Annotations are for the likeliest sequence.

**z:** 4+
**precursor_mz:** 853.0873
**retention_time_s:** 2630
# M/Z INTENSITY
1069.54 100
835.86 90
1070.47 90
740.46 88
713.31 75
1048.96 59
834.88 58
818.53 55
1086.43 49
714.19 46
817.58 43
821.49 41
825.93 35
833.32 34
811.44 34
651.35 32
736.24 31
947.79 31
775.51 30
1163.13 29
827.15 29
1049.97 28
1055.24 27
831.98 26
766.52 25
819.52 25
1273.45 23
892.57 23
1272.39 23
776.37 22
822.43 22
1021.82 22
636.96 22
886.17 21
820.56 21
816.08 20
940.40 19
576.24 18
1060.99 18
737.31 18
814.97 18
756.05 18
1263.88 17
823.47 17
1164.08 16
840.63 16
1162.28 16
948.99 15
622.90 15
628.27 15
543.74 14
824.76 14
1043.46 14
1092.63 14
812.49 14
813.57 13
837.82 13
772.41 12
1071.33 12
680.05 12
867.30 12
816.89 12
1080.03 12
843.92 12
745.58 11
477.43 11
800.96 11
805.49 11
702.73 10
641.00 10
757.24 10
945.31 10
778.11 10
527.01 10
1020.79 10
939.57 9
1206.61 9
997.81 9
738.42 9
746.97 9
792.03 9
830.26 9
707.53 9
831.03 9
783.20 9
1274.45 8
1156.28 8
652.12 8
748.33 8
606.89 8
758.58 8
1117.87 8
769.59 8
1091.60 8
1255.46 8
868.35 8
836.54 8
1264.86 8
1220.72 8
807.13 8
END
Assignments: [(576.24, "y5"), (636.96, "b10(2+)"), (651.35, "y10(2+)"), (713.31, "y17(3+)"), (736.24, "y6"), (737.31, "y6 isotope"), (867.30, "y14(2+) or b7-17"), (947.79, "y15(2+)"), (1048.96, "y25(3+)"), (1069.54, "y17(2+)"), (1086.43, "b9"), (1091.60, "y26(3+)"), (1255.46, "b10-17"), (1272.39, "b10"), (1273.45, "b20(2+)")]
Rank 1: HQSQC[Carbamidomethyl]KDSDWPFC[Carbamidomethyl]SDDDWNHKC[Carbamidomethyl]PSGC[Carbamidomethyl]R
Probability correct: 0.99
Calculated monoisotopic mass: 3408.3190 Da
Mass error: +0.3 ppm
Intensity explained: 23%
Backbone bonds with an ion: 9 of 26
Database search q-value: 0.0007
Neutral mass: 3408.320 Da
Stretches of unproven order: S3-D9, P11-F12, C13-D17, W18-H20, P23-R27

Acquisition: The proteins were cleaved with trypsin. The experiment used CID for fragmentation. Low-resolution MS/MS; allow 0.5 m/z on fragment masses.